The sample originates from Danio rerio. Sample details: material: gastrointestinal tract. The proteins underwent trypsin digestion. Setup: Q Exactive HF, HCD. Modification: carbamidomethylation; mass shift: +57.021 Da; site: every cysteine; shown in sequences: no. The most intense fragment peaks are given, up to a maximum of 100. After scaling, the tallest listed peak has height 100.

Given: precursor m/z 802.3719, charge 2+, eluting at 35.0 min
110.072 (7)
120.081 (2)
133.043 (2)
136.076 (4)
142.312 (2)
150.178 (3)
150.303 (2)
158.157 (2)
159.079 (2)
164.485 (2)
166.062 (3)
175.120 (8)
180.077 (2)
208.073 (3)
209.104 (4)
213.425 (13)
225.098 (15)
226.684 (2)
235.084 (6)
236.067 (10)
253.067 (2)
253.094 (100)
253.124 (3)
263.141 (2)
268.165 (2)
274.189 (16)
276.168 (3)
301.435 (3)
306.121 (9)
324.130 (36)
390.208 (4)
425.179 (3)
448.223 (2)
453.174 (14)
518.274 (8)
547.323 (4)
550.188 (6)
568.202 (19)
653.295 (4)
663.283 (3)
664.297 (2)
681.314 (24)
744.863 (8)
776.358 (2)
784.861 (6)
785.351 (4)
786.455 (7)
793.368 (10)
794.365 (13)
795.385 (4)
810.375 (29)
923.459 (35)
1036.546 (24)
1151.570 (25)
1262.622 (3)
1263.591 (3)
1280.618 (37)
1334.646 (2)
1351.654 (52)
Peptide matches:
1. DHAEDLLEYQNTR, 99%
Explained intensity: 77%
Cleavages seen: 11 of 12
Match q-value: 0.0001
Stretches of unproven order: E8-Y9
Ion assignments:
* 110.072 = imm(H)
* 136.076 = imm(Y)
* 175.120 = y1
* 209.104 = internal-HA
* 225.098 = a2
* 235.084 = b2-H2O
* 253.094 = b2
* 276.168 = y2
* 306.121 = b3-H2O
* 324.130 = b3
* 390.208 = y3
* 425.179 = a4
* 453.174 = b4
* 518.274 = y4
* 550.188 = b5-H2O
* 568.202 = b5
* 663.283 = b6-H2O
* 744.863 = y12++
* 776.358 = b7-H2O
* 793.368 = prec-H2O++
* 794.365 = b7
* 810.375 = y6
* 923.459 = y7
* 1036.546 = y8
* 1151.570 = y9
* 1263.591 = y10-NH3
* 1280.618 = y10
* 1351.654 = y11